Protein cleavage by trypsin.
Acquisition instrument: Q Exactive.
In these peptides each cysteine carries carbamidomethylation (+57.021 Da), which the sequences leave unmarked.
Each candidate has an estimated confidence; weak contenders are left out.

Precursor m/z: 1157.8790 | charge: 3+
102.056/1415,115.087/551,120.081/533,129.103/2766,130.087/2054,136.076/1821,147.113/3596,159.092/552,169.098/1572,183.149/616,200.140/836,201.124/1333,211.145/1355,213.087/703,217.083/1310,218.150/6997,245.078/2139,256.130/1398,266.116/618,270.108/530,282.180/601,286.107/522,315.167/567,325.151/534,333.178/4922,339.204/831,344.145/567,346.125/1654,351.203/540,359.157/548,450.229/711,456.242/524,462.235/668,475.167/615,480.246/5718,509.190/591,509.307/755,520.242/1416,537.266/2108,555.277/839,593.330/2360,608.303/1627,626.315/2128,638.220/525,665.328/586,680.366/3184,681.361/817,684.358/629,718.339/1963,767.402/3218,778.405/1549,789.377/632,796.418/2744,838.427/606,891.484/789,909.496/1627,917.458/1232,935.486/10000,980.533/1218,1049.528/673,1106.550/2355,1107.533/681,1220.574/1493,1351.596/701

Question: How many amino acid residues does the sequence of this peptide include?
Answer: It has 34 residues.

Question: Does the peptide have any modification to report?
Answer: Yes. To report: oxidation on M22.

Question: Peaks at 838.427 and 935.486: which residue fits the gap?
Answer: The spacing comes out at 97.059. That corresponds to proline (P), residue mass 97.053.

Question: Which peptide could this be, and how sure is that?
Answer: ASEGPLAGILAYTEDEVVSSDM[+15.9949]NGNPASSIFDAK [99%]

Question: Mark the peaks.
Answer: 102.056: Imm-E, 120.081: Imm-F, 129.103: y1-H2O+, 130.087: y1-NH3+, 136.076: Imm-Y, 147.113: y1+, 169.098: int(PA), 183.149: int(PL-CO), 200.140: y2-H2O+, 201.124: y2-NH3+, 211.145: int(PL), 217.083: int(SE), 218.150: y2+, 245.078: int(ED), 256.130: int(PAS), 270.108: b3-H2O+, 282.180: int(PLA), 315.167: y3-H2O+, 333.178: y3+, 339.204: int(GPLA), 344.145: int(DEV), 346.125: int(TED), 462.235: y4-H2O+, 475.167: int(TEDE), 480.246: y4+, 509.190: int(YTED), 537.266: b6-H2O+, 555.277: b6+, 593.330: y5+, 608.303: b7-H2O+, 626.315: b7+, 665.328: b8-H2O+, 680.366: y6+, 767.402: y7+, 778.405: b9-H2O+, 796.418: b9+, 838.427: y8+, 891.484: b10-H2O+, 909.496: b10+, 935.486: y9+, 980.533: b11+, 1049.528: y10+, 1106.550: y11+

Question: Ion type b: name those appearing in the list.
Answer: b6, b7, b9, b10 and b11.